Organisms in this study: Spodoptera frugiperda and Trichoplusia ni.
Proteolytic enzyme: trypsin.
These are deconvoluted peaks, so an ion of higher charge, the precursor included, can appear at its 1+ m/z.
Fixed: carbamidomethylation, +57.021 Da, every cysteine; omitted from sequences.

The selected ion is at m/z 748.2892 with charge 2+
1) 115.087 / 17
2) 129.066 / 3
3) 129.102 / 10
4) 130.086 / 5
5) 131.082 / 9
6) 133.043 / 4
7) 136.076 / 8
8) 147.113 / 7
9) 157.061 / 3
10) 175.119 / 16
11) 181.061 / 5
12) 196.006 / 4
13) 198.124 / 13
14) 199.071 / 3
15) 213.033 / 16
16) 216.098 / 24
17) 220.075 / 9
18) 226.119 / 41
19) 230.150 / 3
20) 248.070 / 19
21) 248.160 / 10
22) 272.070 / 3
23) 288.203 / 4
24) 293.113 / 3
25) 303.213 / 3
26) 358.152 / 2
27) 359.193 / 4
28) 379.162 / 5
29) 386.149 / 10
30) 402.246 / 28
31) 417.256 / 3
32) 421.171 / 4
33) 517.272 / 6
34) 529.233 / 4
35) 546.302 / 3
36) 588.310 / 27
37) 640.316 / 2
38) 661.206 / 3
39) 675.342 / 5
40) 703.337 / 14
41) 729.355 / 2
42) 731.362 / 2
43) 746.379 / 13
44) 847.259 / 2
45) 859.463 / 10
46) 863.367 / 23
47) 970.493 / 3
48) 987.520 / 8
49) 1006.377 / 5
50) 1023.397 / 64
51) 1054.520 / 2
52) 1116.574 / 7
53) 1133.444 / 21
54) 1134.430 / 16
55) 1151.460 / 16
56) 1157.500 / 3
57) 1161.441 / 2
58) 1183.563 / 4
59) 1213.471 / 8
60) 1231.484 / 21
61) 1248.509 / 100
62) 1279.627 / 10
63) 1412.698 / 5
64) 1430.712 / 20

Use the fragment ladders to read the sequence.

Given a precursor m/z of 748.2892 and a charge of 2+, the neutral mass equals 1494.564 Da.

y ions read from the C-terminal end; the starting point is water plus a proton (19.018):
y1 175.119: +156.101 = R
y2 288.203: +113.084 = L/I
y3 402.246: +114.043 = N
y4 517.272: +115.026 = D
y5 588.310: +71.038 = A
y6 703.337: +115.027 = D
y7 863.367: +160.030 = C(+57.02)
y8 1023.397: +160.030 = C(+57.02)
y9 1151.460: +128.063 = Q
y10 1248.509: +97.049 = P
From the final y ion to the whole peptide (MH+): 247.06 = a gap (could be C(+57.02) + S, in either order)

What the steps support is [247.06]PQCCDADNLR; they leave the rest open. L is written for L/I.

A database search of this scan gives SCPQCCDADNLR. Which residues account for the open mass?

The gap of 247.06 is SC[+57.0215], calculated 247.063.
The peptide's calculated mass is 1494.565 Da.

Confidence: 99%
Labelled peaks: y1 = 175.119, y2 = 288.203, y3 = 402.246, y4 = 517.272, y5 = 588.310, y6 = 703.337, y7 = 863.367, y8 = 1023.397, y9 = 1151.460, y10 = 1248.509, b2 = 248.070, y8-NH3 = 1006.377, y9-H2O = 1133.444, y9-NH3 = 1134.430, y10-NH3 = 1231.484, a2 = 220.075, internal-PQ-CO = 198.124, internal-PQ = 226.119, internal-CPQ = 386.149, internal-PQCCD = 661.206, immonium C(cam) = 133.043